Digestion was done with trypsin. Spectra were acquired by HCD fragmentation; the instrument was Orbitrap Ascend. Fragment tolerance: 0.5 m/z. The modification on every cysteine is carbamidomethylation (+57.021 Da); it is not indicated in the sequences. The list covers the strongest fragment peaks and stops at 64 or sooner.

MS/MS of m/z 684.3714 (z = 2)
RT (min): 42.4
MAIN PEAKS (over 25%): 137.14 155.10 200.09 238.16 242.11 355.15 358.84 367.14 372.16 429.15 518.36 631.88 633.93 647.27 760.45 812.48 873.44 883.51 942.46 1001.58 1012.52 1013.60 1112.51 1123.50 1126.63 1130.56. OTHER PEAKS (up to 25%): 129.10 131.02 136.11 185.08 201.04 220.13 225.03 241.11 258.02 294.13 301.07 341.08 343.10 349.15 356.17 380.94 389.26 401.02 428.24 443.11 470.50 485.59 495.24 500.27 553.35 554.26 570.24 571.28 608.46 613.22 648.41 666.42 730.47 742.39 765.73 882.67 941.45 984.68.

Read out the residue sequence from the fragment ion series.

The precursor's neutral mass is 1366.728 Da, given m/z 684.3714 and charge 2+.

With water plus a proton (19.018) as the starting point, the y ladder from the C-terminus reads:
y ion 155.10: +136.08 = an unassigned stretch
y ion 242.11: +87.01 = S
y ion 389.26: +147.15 = F
y ion 518.36: +129.10 = E
y ion 647.27: +128.91 = E
y ion 760.45: +113.18 = L/I
y ion 873.44: +112.99 = L/I
y ion 1001.58: +128.14 = K/Q
y ion 1130.56: +128.98 = E
From the last y ion to the intact peptide (MH+): 237.18 = an unassigned stretch

b-ion series, N-terminus onward, starting at 1.007 (a proton):
b ion 238.16: +237.15 = an unassigned stretch
b ion 367.14: +128.98 = E
b ion 495.24: +128.10 = K/Q
b ion 608.46: +113.22 = L/I
b ion 1126.63: +518.17 = an unassigned stretch
From the final b ion to the full peptide (MH+, water subtracted): 223.09 = an unassigned stretch

Together the steps give <237.15>E(K/Q)LLEEFS<136.08>, with each open stretch written as its mass. Read L as L or I.

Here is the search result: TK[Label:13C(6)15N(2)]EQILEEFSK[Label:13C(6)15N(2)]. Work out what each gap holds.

237.15 Da is TK[Label:13C(6)15N(2)], whose residues add up to 237.157.
136.08 Da is K[Label:13C(6)15N(2)], whose residues add up to 136.109.
Whole peptide: calculated 1366.731 Da, measured 1366.728.

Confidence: 0.99
Fragment assignments: 137.14 y1-H2O+, 155.10 y1+, 220.13 b2-H2O+, 238.16 b2+, 242.11 y2+, 349.15 b3-H2O+, 367.14 b3+, 372.16 y3-NH3+, 380.94 y6++, 389.26 y3+, 495.24 b4+, 500.27 y4-H2O+, 518.36 y4+, 608.46 b5+, 633.93 y10++, 647.27 y5+, 648.41 y5+ isotope, 742.39 y6-H2O+, 760.45 y6+, 873.44 y7+, 1001.58 y8+, 1112.51 y9-H2O+, 1126.63 b9+, 1130.56 y9+